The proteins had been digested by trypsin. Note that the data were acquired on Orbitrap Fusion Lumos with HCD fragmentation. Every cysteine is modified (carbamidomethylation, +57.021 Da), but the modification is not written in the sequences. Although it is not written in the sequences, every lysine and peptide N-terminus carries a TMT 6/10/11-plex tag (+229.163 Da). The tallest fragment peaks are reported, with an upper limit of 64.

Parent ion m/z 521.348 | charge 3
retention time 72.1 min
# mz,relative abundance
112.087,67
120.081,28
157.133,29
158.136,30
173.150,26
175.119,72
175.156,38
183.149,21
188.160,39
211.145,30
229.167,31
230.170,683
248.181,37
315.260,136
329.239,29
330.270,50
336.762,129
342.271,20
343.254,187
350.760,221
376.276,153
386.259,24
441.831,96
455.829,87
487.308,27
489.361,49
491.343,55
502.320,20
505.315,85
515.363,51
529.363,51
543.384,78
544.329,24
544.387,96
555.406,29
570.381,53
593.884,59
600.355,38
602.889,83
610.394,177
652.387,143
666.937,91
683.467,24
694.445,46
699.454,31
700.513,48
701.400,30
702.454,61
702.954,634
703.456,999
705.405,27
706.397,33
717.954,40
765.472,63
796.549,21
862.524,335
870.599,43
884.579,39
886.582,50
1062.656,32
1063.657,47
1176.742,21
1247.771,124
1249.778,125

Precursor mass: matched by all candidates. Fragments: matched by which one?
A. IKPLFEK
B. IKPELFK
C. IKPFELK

A = IKPLFEK.

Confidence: high
Assignments:
376.276  y1
505.315  y2
652.387  y3
765.472  y4
862.524  y5
610.394  y6^2
343.254  b1
700.513  b2
350.760  b2^2
455.829  b4^2
529.363  b5^2
593.884  b6^2
487.308  y2-H2O
315.260  a1
120.081  Imm-F
230.170  cleaved tag